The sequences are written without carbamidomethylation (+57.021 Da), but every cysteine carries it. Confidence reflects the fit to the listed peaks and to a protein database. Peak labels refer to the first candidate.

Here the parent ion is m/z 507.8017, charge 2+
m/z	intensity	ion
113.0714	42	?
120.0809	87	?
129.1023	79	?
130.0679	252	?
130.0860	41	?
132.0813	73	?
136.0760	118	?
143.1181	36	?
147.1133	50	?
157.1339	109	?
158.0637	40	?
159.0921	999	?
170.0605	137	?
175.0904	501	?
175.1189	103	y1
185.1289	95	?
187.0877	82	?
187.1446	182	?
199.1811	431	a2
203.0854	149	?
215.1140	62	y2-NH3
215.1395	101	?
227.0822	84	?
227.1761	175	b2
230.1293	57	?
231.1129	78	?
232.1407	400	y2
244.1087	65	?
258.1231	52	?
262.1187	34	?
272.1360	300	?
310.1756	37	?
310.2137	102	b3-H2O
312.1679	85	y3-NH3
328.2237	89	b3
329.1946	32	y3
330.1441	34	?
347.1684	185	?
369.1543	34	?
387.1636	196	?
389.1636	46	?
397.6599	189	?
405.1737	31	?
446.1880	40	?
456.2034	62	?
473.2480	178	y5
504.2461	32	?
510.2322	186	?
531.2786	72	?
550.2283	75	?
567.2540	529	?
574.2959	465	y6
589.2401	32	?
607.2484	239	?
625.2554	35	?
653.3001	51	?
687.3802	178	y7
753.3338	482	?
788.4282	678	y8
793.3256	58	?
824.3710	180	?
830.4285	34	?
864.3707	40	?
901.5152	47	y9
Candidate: IITITGSPGR [high, 99%]
PTMs: none | Molecular formula: C44H79N13O14 | Calculated mass: 1013.5869 Da | Mass error: +1.9 ppm | Matched intensity: 31% | Bond coverage: 8 of 9 | Measured neutral mass: 1013.589 Da

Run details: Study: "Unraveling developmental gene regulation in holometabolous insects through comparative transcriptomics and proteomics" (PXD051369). The biological material was derived from Bombyx mori. The protein sample was treated with trypsin for digestion. MS/MS on Orbitrap Exploris 480, fragmentation by HCD.